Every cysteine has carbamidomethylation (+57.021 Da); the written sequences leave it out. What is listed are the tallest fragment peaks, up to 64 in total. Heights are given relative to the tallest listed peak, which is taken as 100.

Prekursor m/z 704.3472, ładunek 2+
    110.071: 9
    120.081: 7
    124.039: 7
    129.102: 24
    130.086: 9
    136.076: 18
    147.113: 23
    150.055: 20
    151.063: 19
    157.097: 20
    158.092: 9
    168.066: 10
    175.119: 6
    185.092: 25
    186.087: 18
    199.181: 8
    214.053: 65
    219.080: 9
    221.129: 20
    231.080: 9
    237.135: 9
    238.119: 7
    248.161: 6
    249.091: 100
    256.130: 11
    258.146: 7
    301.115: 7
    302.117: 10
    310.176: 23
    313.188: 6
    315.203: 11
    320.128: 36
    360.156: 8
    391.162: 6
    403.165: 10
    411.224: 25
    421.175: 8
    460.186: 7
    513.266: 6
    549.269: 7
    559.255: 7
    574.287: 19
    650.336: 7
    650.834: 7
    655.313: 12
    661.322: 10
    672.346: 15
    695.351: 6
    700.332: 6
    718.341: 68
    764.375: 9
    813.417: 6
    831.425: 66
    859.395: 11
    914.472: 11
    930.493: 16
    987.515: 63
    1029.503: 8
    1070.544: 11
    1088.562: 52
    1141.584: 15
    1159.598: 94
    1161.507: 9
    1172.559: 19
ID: TM(+15.99)ATGVIGSYTYK (prob. 0.99)
Modified residues: oxidation on M2
Formula: C62H98N14O21S
Calculated mass: 1406.6752 Da
Precursor error: +3.3 ppm
Cleavages seen: 11 of 12
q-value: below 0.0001
Precursor neutral mass: 1406.680 Da
Order taken from the database: T1-M2
Peak annotations: y1 = 147.11, y2 = 310.18, y3 = 411.22, y4 = 574.29, y5 = 661.32, y6 = 718.34, y7 = 831.43, y8 = 930.49, y9 = 987.52, y10 = 1088.56, y11 = 1159.60, b2 = 249.09, b3 = 320.13, b4 = 421.18, y1-H2O = 129.10, y1-NH3 = 130.09, y6-H2O = 700.33, y7-H2O = 813.42, y10-H2O = 1070.54, y11-H2O = 1141.58, b2-CH4SO = 185.09, b2-H2O = 231.08, b3-CH4SO = 256.13, b3-H2O = 302.12, b4-H2O = 403.17, b5-H2O = 460.19, b6-CH4SO = 513.27, b6-H2O = 559.26, b7-H2O = 672.35, int GV = 157.10, int M(+15.99)A = 219.08, int TGV = 258.15, imm Y = 136.08

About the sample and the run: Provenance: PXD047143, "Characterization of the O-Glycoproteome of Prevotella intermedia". The specimen is from Prevotella intermedia ATCC 25611 = DSM 20706. Digestion: trypsin. Instrument of acquisition: Orbitrap Fusion Lumos.